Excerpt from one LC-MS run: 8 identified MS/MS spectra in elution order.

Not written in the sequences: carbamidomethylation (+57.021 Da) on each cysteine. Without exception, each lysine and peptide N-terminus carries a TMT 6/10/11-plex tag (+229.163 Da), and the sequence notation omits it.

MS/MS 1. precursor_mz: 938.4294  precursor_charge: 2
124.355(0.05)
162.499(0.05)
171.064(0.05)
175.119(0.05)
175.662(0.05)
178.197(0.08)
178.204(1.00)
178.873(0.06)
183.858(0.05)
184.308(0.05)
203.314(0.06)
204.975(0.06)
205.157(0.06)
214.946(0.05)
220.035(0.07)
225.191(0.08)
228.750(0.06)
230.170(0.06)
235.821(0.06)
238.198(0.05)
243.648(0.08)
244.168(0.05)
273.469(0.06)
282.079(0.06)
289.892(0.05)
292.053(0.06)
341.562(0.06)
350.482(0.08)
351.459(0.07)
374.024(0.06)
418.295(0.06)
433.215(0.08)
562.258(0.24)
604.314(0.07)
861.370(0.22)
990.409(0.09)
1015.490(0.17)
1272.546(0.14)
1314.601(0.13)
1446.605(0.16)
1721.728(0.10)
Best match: AESSPNAEPSDEGNSR, 90%
Formula: C71[13C]4H119N22[15N]O33; Calculated mass: 1874.8445 Da; Explained intensity: 34%; Protein match: SPARC-like protein 1 (Sparcl1, P70663); Species: Mus musculus; Observed mass: 1874.844 Da
Fragment matches: 175.12 [y1]; 433.22 [y4]; 562.26 [y5]; 861.37 [y8]; 990.41 [y9]; 1272.55 [y12]; 1446.61 [y14]; 604.31 [b4]; 1015.49 [b8]; 1314.60 [b11]; 230.17 [whole tag]

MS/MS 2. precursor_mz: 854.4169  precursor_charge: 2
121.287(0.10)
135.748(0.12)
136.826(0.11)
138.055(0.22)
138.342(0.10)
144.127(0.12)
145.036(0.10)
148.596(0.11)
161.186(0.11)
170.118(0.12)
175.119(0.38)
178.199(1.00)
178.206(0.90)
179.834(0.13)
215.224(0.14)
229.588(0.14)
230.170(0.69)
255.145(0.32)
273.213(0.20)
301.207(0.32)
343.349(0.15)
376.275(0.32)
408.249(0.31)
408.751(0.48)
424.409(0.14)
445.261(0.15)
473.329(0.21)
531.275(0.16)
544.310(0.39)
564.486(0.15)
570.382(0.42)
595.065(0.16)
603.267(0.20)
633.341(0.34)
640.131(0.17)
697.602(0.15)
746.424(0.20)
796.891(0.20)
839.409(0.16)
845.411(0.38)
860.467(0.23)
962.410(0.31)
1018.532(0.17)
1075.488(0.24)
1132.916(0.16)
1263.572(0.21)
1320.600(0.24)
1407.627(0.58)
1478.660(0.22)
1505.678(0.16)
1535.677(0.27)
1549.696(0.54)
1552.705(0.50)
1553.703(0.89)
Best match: ASGSTLNSASGNCPR, 99%
Formula: C64[13C]4H115N22[15N]O26S; Calculated mass: 1706.8209 Da; Explained intensity: 34%; Protein match: DDB1- and CUL4-associated factor 5 (Dcaf5, Q80T85); Species: Mus musculus; Observed mass: 1706.819 Da
Fragment matches: 175.12 [y1]; 603.27 [y5]; 962.41 [y9]; 1075.49 [y10]; 1263.57 [y12]; 1320.60 [y13]; 1407.63 [y14]; 301.21 [b1]; 445.26 [b3]; 633.34 [b5]; 746.42 [b6]; 860.47 [b7]; 1018.53 [b9]; 255.15 [y2-17]; 273.21 [a1]; 845.41 [parent-18^2+]; 230.17 [whole tag]

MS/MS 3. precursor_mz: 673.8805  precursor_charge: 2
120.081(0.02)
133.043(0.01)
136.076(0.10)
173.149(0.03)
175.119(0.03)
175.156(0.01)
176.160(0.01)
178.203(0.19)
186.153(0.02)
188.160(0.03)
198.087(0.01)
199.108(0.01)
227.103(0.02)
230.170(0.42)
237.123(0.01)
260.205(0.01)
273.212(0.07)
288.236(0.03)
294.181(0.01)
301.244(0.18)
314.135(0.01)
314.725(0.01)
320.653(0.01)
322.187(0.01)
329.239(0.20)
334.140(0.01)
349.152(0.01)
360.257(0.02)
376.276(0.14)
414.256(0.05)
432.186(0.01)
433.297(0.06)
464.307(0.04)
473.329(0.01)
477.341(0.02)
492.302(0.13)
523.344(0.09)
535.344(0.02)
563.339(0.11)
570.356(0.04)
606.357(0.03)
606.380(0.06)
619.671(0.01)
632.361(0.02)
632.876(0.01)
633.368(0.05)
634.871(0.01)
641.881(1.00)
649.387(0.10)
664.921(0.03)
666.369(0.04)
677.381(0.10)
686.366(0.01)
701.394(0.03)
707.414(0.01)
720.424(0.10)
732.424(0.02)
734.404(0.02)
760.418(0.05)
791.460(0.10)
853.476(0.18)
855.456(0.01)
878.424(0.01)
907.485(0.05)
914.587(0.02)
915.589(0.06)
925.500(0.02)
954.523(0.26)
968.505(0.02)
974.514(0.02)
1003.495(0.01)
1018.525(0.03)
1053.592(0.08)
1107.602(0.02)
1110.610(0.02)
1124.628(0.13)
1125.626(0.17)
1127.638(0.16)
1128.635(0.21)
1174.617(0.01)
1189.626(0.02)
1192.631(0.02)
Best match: VYANM[+15.9949]FK, 99%
Formula: C57[13C]8H101N11[15N]2O15S; Calculated mass: 1345.7470 Da; Explained intensity: 60%; Protein match: Peptidyl-prolyl cis-trans isomerase FKBP5 (Fkbp5, Q64378); Species: Mus musculus; Observed mass: 1345.746 Da
Fragment matches: 376.28 [y1]; 523.34 [y2]; 855.46 [y5]; 1018.53 [y6]; 329.24 [b1]; 492.30 [b2]; 563.34 [b3]; 677.38 [b4]; 606.38 [y3-64]; 720.42 [y4-64]; 791.46 [y5-64]; 954.52 [y6-64]; 760.42 [b5-64]; 907.49 [b6-64]; 301.24 [a1]; 464.31 [a2]; 535.34 [a3]; 649.39 [a4]; 641.88 [parent-64^2+]; 349.15 [int. YAN]; 120.08 [Imm-F]; 136.08 [Imm-Y]; 230.17 [whole tag]

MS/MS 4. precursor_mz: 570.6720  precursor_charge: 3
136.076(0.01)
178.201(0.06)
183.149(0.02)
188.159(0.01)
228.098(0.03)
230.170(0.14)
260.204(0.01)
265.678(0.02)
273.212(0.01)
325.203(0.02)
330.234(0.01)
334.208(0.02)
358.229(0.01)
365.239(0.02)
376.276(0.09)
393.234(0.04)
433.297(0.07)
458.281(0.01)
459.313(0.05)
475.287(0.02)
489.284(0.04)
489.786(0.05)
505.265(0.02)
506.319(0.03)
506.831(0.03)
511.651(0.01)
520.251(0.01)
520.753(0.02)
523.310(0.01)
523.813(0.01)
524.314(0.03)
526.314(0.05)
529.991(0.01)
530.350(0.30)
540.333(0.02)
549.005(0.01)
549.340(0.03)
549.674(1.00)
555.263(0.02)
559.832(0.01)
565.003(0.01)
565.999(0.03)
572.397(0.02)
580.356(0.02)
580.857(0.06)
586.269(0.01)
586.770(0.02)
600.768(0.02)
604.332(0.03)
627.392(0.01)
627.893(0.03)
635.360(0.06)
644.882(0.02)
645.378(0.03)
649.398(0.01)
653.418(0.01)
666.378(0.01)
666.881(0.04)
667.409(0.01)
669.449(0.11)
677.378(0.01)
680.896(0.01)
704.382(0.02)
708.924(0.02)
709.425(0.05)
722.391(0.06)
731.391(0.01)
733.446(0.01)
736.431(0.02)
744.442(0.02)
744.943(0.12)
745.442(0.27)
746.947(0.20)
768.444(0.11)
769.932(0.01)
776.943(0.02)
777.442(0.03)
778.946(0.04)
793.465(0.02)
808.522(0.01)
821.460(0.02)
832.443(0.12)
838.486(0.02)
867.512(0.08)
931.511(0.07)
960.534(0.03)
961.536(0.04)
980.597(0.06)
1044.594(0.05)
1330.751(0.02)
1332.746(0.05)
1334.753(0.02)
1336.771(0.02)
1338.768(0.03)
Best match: YLESVRPLM[+15.9949]K, 90%
Formula: C72[13C]8H134N16[15N]2O20S; Calculated mass: 1708.9952 Da; Explained intensity: 19%; Protein match: Carnitine O-palmitoyltransferase 1, liver isoform (Cpt1a, P97742); Species: Mus musculus; Observed mass: 1708.994 Da
Fragment matches: 376.28 [y1]; 523.31 [y2]; 733.45 [y4]; 393.23 [b1]; 506.32 [b2]; 635.36 [b3]; 722.39 [b4]; 821.46 [b5]; 489.28 [b6^2+]; 459.31 [y2-64]; 572.40 [y3-64]; 669.45 [y4-64]; 704.38 [b4-18]; 960.53 [b6-17]; 365.24 [a1]; 793.47 [a5]; 549.34 [parent-64^3+]; 136.08 [Imm-Y]; 230.17 [whole tag]; 489.79 [b6^2+ isotope]; 961.54 [b6-17 isotope]

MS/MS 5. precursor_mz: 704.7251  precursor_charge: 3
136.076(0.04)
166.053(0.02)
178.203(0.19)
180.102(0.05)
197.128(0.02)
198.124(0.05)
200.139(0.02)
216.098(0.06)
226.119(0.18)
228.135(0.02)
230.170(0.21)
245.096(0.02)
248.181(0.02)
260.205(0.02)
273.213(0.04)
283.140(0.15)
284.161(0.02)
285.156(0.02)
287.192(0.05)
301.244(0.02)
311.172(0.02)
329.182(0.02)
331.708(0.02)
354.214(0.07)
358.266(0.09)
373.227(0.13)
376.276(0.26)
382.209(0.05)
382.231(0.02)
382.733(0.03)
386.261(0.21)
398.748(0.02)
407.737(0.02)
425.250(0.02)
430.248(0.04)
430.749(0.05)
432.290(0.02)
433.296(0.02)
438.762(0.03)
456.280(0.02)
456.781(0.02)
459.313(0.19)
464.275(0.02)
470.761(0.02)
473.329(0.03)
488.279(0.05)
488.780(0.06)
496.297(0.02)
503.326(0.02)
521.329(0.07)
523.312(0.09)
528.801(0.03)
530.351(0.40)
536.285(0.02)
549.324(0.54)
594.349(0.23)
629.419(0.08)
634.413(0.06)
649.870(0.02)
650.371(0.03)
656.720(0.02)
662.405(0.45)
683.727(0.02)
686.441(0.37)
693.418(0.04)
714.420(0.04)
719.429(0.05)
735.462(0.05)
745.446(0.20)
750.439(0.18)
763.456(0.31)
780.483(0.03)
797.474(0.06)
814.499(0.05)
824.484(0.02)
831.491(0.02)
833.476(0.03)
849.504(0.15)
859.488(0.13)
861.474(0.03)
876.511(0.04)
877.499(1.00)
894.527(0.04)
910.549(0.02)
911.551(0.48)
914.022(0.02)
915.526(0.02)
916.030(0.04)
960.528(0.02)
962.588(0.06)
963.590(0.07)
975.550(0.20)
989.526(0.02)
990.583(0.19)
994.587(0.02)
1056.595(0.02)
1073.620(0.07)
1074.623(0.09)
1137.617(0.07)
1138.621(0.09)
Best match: GVYLTNIM[+15.9949]PQGVAM[+15.9949]K, 99%
Formula: C88[13C]8H160N20[15N]2O26S2; Calculated mass: 2111.1525 Da; Explained intensity: 81%; Protein match: Na/Pi cotransporter C-terminal-associated protein 1 (Pdzk1, A0A0R4J1V0); Species: Mus musculus; Observed mass: 2111.153 Da
Fragment matches: 376.28 [y1]; 523.31 [y2]; 594.35 [y3]; 693.42 [y4]; 750.44 [y5]; 975.55 [y7]; 488.28 [y7^2+]; 287.19 [b1]; 386.26 [b2]; 549.32 [b3]; 662.41 [b4]; 763.46 [b5]; 877.50 [b6]; 990.58 [b7]; 1137.62 [b8]; 459.31 [y2-64]; 530.35 [y3-64]; 629.42 [y4-64]; 686.44 [y5-64]; 814.50 [y6-64]; 861.47 [y6-17]; 911.55 [y7-64]; 456.28 [y7-64^2+]; 745.45 [b5-18]; 859.49 [b6-18]; 1073.62 [b8-64]; 358.27 [a2]; 521.33 [a3]; 634.41 [a4]; 735.46 [a5]; 849.50 [a6]; 962.59 [a7]; 198.12 [int. PQ-28]; 200.14 [int. NI-28]; 216.10 [int. TN]; 226.12 [int. PQ]; 228.14 [int. NI]; 245.10 [int. M[+15.9949]P]; 283.14 [int. PQG]; 285.16 [int. QGV]; 311.17 [int. LTN-18]; 329.18 [int. LTN]; 382.21 [int. PQGV]; 136.08 [Imm-Y]; 230.17 [whole tag]; 488.78 [y7^2+ isotope]; 963.59 [a7 isotope]; 1074.62 [b8-64 isotope]

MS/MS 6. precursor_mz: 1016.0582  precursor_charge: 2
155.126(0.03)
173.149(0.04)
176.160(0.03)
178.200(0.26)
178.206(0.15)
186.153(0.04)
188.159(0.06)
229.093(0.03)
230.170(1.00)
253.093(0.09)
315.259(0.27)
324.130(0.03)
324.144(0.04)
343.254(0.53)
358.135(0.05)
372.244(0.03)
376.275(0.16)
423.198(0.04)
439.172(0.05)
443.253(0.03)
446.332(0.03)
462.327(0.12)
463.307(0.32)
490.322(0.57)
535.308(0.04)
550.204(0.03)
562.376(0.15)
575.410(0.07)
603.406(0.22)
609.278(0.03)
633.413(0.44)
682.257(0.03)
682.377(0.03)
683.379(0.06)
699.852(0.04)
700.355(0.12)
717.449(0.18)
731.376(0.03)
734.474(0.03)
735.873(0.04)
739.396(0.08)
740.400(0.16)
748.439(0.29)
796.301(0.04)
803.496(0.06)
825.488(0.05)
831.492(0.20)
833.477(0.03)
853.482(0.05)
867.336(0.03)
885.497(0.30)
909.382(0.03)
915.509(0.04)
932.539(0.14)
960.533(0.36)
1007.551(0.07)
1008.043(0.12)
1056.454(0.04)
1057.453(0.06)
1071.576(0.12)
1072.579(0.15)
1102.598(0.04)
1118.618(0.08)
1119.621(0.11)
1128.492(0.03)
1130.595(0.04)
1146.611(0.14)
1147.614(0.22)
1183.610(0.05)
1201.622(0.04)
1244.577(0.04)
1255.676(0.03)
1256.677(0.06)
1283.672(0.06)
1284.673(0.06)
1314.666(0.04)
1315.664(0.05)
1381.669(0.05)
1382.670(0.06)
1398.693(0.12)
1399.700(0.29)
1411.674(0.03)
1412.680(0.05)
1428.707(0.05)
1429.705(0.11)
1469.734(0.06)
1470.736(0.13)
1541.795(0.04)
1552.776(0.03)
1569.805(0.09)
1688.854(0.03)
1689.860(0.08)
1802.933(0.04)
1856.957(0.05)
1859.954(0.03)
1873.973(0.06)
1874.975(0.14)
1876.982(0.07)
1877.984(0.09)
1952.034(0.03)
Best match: LFINNEWHDAVSK, 99%
Formula: C88[13C]8H145N21[15N]2O25; Calculated mass: 2030.0991 Da; Explained intensity: 65%; Protein match: Aldehyde dehydrogenase X, mitochondrial (Aldh1b1, Q9CZS1); Species: Mus musculus; Observed mass: 2030.102 Da
Fragment matches: 376.28 [y1]; 463.31 [y2]; 562.38 [y3]; 633.41 [y4]; 748.44 [y5]; 885.50 [y6]; 443.25 [y6^2+]; 1071.58 [y7]; 1314.67 [y9]; 1428.71 [y10]; 1541.80 [y11]; 1688.85 [y12]; 343.25 [b1]; 490.32 [b2]; 603.41 [b3]; 717.45 [b4]; 831.49 [b5]; 960.53 [b6]; 1146.61 [b7]; 1283.67 [b8]; 1398.69 [b9]; 699.85 [b9^2+]; 1469.73 [b10]; 1411.67 [y10-17]; 1381.67 [b9-17]; 315.26 [a1]; 462.33 [a2]; 575.41 [a3]; 803.50 [a5]; 932.54 [a6]; 1118.62 [a7]; 1255.68 [a8]; 1007.55 [parent-17^2+]; 229.09 [int. NN]; 253.09 [int. HD]; 324.13 [int. HDA]; 324.14 [int. WH]; 358.14 [int. NNE]; 423.20 [int. HDAV]; 439.17 [int. WHD]; 230.17 [whole tag]; 1072.58 [y7 isotope]; 1284.67 [b8 isotope]; 1315.66 [y9 isotope]; 1382.67 [b9-17 isotope]

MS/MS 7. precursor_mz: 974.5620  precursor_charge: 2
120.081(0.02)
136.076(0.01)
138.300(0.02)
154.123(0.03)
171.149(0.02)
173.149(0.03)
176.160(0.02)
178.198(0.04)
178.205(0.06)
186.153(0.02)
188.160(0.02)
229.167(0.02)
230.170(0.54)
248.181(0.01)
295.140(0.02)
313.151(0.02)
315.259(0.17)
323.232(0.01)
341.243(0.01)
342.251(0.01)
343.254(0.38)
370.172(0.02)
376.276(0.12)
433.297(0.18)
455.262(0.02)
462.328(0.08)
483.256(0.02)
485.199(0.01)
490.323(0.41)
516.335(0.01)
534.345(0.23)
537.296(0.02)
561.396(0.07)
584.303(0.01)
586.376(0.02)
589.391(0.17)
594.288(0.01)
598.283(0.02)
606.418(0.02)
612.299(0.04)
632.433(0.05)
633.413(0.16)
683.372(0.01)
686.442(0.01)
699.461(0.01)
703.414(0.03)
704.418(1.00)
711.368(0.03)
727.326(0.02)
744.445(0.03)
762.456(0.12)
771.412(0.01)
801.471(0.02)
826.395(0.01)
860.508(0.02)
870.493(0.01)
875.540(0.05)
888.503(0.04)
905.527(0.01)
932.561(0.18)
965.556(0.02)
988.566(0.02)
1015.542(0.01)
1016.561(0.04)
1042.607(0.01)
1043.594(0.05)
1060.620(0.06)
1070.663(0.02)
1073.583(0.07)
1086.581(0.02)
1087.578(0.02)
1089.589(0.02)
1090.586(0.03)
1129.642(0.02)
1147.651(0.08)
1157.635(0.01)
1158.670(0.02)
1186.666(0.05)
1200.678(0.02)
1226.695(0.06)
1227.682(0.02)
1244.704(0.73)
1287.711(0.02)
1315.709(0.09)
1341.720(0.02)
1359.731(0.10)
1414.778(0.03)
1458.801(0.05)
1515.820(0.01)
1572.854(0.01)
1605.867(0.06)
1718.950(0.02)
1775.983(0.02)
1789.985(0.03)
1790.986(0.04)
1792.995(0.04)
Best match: LFVDPSQGLEVTGK, 99%
Formula: C83[13C]8H148N18[15N]2O26; Calculated mass: 1947.1083 Da; Explained intensity: 86%; Protein match: Inter alpha-trypsin inhibitor, heavy chain 4 (Itih4, A6X935); Species: Mus musculus; Observed mass: 1947.109 Da
Fragment matches: 376.28 [y1]; 433.30 [y2]; 534.35 [y3]; 633.41 [y4]; 762.46 [y5]; 875.54 [y6]; 932.56 [y7]; 1060.62 [y8]; 1147.65 [y9]; 1244.70 [y10]; 1359.73 [y11]; 1458.80 [y12]; 1605.87 [y13]; 343.25 [b1]; 490.32 [b2]; 589.39 [b3]; 704.42 [b4]; 801.47 [b5]; 888.50 [b6]; 1016.56 [b7]; 1073.58 [b8]; 1186.67 [b9]; 1315.71 [b10]; 1414.78 [b11]; 1515.82 [b12]; 1572.85 [b13]; 516.34 [y3-18]; 744.45 [y5-18]; 1042.61 [y8-18]; 1043.59 [y8-17]; 1129.64 [y9-18]; 1226.70 [y10-18]; 1227.68 [y10-17]; 1341.72 [y11-18]; 870.49 [b6-18]; 315.26 [a1]; 462.33 [a2]; 561.40 [a3]; 860.51 [a6]; 988.57 [a7]; 1158.67 [a9]; 1287.71 [a10]; 965.56 [parent-18^2+]; 295.14 [int. PSQ-18]; 313.15 [int. PSQ]; 370.17 [int. PSQG]; 483.26 [int. PSQGL]; 612.30 [int. PSQGLE]; 120.08 [Imm-F]; 230.17 [whole tag]

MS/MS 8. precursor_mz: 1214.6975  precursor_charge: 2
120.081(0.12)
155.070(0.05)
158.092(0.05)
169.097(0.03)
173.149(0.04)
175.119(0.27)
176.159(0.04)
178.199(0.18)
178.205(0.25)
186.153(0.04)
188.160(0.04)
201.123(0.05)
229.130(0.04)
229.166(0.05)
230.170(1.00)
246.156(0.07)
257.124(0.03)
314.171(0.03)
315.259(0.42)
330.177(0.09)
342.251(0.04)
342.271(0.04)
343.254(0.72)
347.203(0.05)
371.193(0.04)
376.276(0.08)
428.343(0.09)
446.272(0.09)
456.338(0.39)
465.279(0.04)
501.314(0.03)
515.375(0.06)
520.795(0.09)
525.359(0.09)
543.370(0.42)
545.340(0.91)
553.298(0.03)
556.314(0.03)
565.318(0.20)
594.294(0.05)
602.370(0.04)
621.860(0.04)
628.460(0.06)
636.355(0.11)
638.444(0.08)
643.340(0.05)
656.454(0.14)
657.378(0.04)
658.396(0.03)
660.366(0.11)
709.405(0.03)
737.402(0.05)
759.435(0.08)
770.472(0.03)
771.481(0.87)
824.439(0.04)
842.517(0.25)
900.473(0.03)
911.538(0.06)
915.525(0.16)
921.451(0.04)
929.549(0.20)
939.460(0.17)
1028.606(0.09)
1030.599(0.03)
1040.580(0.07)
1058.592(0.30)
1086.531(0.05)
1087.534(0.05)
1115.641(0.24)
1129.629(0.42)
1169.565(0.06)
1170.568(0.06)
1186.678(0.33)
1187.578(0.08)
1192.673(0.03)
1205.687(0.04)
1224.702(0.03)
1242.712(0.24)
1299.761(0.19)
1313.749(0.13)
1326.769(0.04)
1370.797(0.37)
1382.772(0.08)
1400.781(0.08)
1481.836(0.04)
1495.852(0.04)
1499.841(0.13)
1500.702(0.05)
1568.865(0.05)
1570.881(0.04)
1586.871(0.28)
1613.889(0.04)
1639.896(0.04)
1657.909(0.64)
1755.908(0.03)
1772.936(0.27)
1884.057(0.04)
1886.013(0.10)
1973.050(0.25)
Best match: IISLDASEALASLGVVDVVTAR, 99%
Formula: C104[13C]4H187N26[15N]O35; Calculated mass: 2427.3787 Da; Explained intensity: 82%; Protein match: Aldehyde oxidase 3 (Aox3, G3X982); Species: Mus musculus; Observed mass: 2427.380 Da
Fragment matches: 175.12 [y1]; 246.16 [y2]; 347.20 [y3]; 446.27 [y4]; 545.34 [y5]; 660.37 [y6]; 759.44 [y7]; 915.53 [y9]; 1028.61 [y10]; 1115.64 [y11]; 1186.68 [y12]; 1299.76 [y13]; 1370.80 [y14]; 1499.84 [y15]; 1586.87 [y16]; 1657.91 [y17]; 1772.94 [y18]; 1886.01 [y19]; 1973.05 [y20]; 343.25 [b1]; 456.34 [b2]; 543.37 [b3]; 656.45 [b4]; 771.48 [b5]; 842.52 [b6]; 929.55 [b7]; 1058.59 [b8]; 1129.63 [b9]; 1242.71 [b10]; 1313.75 [b11]; 1400.78 [b12]; 1570.88 [b14]; 1884.06 [b17]; 158.09 [y1-17]; 229.13 [y2-17]; 330.18 [y3-17]; 643.34 [y6-17]; 1481.84 [y15-18]; 1568.87 [y16-18]; 1639.90 [y17-18]; 1755.91 [y18-17]; 525.36 [b3-18]; 638.44 [b4-18]; 911.54 [b7-18]; 1040.58 [b8-18]; 1224.70 [b10-18]; 1382.77 [b12-18]; 1495.85 [b13-18]; 315.26 [a1]; 428.34 [a2]; 515.38 [a3]; 628.46 [a4]; 1030.60 [a8]; 1205.69 [parent-18^2+]; 201.12 [int. IS]; 314.17 [int. EAL]; 371.19 [int. GVVD]; 230.17 [whole tag]

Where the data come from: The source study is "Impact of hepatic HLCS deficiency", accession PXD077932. This one is from Mus musculus. Protease used: trypsin. For these measurements the instrument was Orbitrap Fusion Lumos and fragmentation was done by HCD.